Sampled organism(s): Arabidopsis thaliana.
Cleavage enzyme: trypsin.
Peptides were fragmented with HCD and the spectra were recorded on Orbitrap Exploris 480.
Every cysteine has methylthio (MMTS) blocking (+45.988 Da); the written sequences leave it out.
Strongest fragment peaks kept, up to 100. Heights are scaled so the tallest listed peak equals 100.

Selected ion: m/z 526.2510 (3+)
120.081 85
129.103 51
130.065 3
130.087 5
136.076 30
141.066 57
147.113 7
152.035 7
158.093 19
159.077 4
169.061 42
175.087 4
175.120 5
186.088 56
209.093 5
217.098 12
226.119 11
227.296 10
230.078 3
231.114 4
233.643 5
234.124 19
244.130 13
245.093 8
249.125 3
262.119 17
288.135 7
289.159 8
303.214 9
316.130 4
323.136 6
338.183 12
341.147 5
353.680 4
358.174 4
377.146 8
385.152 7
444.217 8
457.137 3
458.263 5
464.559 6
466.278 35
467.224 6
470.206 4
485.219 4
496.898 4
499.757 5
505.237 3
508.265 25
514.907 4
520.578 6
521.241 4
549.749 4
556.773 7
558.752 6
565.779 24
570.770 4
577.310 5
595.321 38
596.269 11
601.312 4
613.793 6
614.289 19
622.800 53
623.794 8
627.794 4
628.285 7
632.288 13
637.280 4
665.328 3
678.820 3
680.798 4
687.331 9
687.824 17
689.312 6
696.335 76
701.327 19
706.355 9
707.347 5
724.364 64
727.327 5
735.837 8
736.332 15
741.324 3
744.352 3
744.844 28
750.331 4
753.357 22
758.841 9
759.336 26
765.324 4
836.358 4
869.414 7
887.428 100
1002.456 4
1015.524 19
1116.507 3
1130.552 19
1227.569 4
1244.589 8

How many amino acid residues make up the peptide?
12 residues long.

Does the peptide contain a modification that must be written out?
No, none.

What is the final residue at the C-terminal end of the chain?
That is lysine (K).

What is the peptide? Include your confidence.
ANFNDKYEEYRK
Match confidence: 99%
Competing matches: none found

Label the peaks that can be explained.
{"147.113": "y1+", "303.214": "y2+", "466.278": "y3+", "233.643": "y3++", "595.321": "y4+", "724.364": "y5+", "887.428": "y6+", "444.217": "y6++", "1015.524": "y7+", "508.265": "y7++", "1130.552": "y8+", "565.779": "y8++", "1244.589": "y9+", "622.800": "y9++", "696.335": "y10++", "464.559": "y10+++", "753.357": "y11++", "186.088": "b2+", "129.103": "y1-H2O+", "130.087": "y1-NH3+", "577.310": "y4-H2O+", "289.159": "y4-H2O++", "706.355": "y5-H2O+", "353.680": "y5-H2O++", "869.414": "y6-H2O+", "556.773": "y8-H2O++", "1227.569": "y9-NH3+", "613.793": "y9-H2O++", "614.289": "y9-NH3++", "687.331": "y10-H2O++", "687.824": "y10-NH3++", "744.352": "y11-H2O++", "744.844": "y11-NH3++", "169.061": "b2-NH3+", "316.130": "b3-NH3+", "836.358": "b7-NH3+", "158.093": "a2+", "520.578": "p-NH3+++", "230.078": "ND internal", "234.124": "NF-CO internal", "244.130": "DK internal", "262.119": "NF internal", "358.174": "NDK internal", "377.146": "FND internal", "120.081": "imm F", "136.076": "imm Y"}